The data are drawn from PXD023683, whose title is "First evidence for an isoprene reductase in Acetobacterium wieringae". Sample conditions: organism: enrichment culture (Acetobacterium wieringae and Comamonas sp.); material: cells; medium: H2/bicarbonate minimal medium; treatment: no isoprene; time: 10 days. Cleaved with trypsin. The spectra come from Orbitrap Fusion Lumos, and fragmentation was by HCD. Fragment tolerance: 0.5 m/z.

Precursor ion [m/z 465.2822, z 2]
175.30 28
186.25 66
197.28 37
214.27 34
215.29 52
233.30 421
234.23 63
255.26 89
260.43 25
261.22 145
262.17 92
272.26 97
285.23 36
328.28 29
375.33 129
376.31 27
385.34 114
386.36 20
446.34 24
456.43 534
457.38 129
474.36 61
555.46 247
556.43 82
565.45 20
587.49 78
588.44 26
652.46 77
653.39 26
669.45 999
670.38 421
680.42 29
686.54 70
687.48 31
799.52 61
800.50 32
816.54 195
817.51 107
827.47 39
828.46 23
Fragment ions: y1 +R at 175.30, y2 +P at 272.26, y3 +L at 385.34, y5 +VA at 555.46, y6 +N at 669.45, y7 +F at 816.54, b2 +LF at 261.22, b3 +N at 375.33, b4 +V at 474.36, y2-NH3 at 255.26, y6-NH3 at 652.46, y7-NH3 at 799.52, a2 at 233.30, a4 at 446.34, b3 13C at 376.31, y3 13C at 386.36, y5 13C at 556.43, y6-NH3 13C at 653.39, y6 13C at 670.38, y7-NH3 13C at 800.50, y7 13C at 817.51
Likeliest peptide: LFNVALPR, probability 99%
Mods: none
Precursor mass error: +0.4 ppm
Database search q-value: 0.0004
Measured neutral mass: 928.550 Da